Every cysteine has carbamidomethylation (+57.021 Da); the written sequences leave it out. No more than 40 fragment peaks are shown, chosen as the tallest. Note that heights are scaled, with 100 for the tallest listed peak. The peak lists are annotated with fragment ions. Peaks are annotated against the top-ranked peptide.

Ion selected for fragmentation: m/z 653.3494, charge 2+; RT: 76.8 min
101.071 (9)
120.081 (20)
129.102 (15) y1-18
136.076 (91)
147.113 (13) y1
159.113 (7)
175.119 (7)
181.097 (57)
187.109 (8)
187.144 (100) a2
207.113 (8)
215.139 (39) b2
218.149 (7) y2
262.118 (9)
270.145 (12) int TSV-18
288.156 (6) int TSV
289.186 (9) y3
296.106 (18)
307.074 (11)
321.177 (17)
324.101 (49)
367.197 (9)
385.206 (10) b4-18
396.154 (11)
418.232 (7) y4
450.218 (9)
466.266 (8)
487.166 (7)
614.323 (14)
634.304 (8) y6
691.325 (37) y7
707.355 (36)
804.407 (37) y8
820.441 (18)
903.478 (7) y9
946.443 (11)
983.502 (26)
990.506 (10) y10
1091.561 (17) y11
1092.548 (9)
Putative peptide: TLTSVLGSEEAAK
Confidence in the match: 0.99
Modifications: none
Chemical formula: C55H96N14O22
Error: +1.4 ppm
Source protein: Inhibitor I9 domain-containing protein (LOC100777195, I1JFL5)
Protein's organism: Glycine max
Order taken from the database: T1-L2, S8-E9

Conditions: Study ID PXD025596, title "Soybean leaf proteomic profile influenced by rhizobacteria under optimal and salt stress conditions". The sample is from Glycine max. Leaf protein extracted with a plant total protein kit after methanol/acetone washes, tryptic digestion, shotgun LC-MS/MS on Orbitrap, Mascot search against soybean RefSeq. Experimental condition: material: leaf; setting: growth chamber, vermiculite; time: 28 days after planting. Proteins were digested with trypsin. Instrument | Q Exactive HF.